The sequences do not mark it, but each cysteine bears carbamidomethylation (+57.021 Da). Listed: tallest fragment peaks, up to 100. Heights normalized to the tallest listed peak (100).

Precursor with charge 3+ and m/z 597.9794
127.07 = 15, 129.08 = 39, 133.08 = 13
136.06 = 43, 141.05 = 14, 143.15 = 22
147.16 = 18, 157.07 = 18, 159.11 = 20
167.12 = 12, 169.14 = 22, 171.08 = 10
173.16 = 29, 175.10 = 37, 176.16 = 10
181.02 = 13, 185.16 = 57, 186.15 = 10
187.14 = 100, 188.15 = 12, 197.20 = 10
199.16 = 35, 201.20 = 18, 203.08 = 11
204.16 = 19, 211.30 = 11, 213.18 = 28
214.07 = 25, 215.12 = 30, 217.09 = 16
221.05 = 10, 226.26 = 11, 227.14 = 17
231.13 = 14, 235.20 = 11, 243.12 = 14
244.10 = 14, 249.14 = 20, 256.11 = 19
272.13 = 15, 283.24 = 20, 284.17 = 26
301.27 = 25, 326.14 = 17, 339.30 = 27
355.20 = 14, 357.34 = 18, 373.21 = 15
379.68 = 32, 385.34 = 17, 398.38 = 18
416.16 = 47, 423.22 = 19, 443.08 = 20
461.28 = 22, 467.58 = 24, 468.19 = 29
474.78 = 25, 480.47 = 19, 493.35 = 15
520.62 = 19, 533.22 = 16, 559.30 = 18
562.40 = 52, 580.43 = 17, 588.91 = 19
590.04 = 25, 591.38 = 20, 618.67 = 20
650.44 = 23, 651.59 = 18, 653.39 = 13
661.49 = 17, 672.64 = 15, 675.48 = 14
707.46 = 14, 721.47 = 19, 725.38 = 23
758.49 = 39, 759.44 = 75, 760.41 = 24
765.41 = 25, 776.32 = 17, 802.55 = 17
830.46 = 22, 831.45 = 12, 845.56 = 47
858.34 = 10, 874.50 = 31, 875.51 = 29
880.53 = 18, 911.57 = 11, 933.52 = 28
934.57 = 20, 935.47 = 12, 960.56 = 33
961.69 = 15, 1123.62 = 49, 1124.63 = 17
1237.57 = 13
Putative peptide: GDQAALIYDSPVTGTKR
Confidence in the match: 99%
PTMs: none
Formula: C77H126N22O27
Calculated mass: 1790.9163 Da
Precursor mass error: +0.1 ppm
Explained intensity: 23%
Bond coverage: 10 of 16
Taxon: Mycolicibacterium smegmatis
Neutral mass: 1790.916 Da
Order not fixed by the main ion series: G1-D2, Q3-A5, G14-K16
Peak assignments: 136.06 -> imm. Y, 173.16 -> b2, 175.10 -> y1, 284.17 -> b3-NH3, 355.20 -> b4-NH3, 379.68 -> y7++, 423.22 -> y8++, 461.28 -> y4, 562.40 -> y5, 661.49 -> y6, 675.48 -> y12++, 758.49 -> y7, 845.56 -> y8, 960.56 -> y9, 961.69 -> y9 M+1, 1123.62 -> y10, 1124.63 -> y10 M+1

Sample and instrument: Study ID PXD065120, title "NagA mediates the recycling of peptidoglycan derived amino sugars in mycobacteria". Organism: Mycolicibacterium smegmatis. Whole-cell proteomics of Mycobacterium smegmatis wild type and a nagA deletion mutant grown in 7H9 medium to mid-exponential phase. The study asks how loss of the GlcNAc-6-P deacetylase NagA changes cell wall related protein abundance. Conditions of this sample: material: whole cells; medium: Middlebrook 7H9; time: mid-exponential phase (OD600 0.8); genotype: wild type. Digestion enzyme: trypsin. Acquisition instrument: Orbitrap Fusion. Fragment m/z values are accurate only to about 0.5.